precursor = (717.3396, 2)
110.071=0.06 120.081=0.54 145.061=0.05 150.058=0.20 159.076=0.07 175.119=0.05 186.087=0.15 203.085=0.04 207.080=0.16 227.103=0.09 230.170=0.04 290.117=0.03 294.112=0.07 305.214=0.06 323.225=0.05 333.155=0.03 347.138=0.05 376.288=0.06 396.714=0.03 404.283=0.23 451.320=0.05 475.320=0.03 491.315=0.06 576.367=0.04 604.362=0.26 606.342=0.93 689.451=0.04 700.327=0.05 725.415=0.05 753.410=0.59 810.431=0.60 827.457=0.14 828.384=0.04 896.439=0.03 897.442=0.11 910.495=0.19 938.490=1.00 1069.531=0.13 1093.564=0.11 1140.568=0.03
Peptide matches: {"[TMTpro]-VSDFGQMASGM": "very strong, 99%"}
PTMs: a TMTpro tag on the N-terminus | Monoisotopic mass: 1432.6651 Da | Error: -0.3 ppm | Backbone bonds with an ion: 10 of 10 | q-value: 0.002 | Precursor neutral mass: 1432.665 Da | Residues whose order the peaks leave open: none
Assigned peaks: 150.06 = y1, 207.08 = y2, 294.11 = y3, 404.28 = b1, 491.32 = b2, 606.34 = b3, 753.41 = b4, 810.43 = b5, 938.49 = b6, 1069.53 = b7, 1140.57 = b8, 347.14 = y4-H2O, 376.29 = a1, 725.42 = a4, 910.50 = a6, 145.06 = SG internal, 159.08 = AS internal, 186.09 = GQ internal, 203.09 = MA internal, 290.12 = MAS internal, 333.16 = FGQ internal, 120.08 = immonium F, 305.21 = intact tag

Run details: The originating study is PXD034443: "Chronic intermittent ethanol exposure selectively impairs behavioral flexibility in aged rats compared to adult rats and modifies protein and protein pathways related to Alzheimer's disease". The material is from Rattus norvegicus. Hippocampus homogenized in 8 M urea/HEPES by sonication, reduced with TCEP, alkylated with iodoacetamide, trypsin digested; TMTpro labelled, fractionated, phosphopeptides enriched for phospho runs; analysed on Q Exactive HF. The sample: material: hippocampus; time: aged (70 weeks old at start); tmt mix: ethanol gavage and water gavage rats; fraction: 24. Proteins were digested with trypsin. The peptides were measured on Q Exactive HF.